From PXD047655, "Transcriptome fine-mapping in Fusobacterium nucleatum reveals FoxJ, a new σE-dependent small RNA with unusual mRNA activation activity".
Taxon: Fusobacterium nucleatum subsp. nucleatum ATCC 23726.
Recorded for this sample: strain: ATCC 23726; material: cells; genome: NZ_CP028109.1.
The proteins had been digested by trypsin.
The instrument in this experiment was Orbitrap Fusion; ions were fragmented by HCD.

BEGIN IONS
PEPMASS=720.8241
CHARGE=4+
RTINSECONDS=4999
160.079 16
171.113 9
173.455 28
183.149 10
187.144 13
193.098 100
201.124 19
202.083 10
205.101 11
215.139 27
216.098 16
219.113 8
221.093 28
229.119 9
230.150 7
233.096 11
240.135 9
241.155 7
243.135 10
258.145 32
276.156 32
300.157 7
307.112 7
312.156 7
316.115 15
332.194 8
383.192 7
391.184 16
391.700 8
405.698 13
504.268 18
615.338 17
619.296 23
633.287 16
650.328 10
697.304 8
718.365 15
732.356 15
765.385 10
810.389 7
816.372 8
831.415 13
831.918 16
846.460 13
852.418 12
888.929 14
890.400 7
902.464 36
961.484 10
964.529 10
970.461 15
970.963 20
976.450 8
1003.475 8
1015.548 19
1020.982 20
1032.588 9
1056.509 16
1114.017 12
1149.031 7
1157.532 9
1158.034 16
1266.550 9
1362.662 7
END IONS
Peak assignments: 276.156 y2, 391.184 y3, 504.268 y4, 619.296 y5, 718.365 y6, 846.460 y7, 961.484 y8, 831.415 y14 2+, 888.929 y15 2+, 970.461 y16 2+, 1020.982 y17 2+, 1056.509 y18 2+, 1114.017 y19 2+, 1157.532 y20 2+, 221.093 b2, 258.145 y2-H2O, 193.098 a2, 201.124 internal ID-CO, 202.083 internal NS, 205.101 internal MT-CO, 216.098 internal TN, 229.119 internal ID, 233.096 internal MT, 831.918 y14 2+ 13C, 970.963 y16 2+ 13C, 1158.034 y20 2+ 13C
Peptide call: GYMTNSDATYDAMRN[+0.9840]NIDKVDIDEK, low, 50% or GYMTNSDATYDAMRNN[+0.9840]IDKVDIDEK, low, 45%
Too few site-determining ions to place the modification firmly.
Source protein: Lipoprotein (HMPREF0397_0888, D5RCF3)
Protein positions: 129-153
Taxon: Fusobacterium nucleatum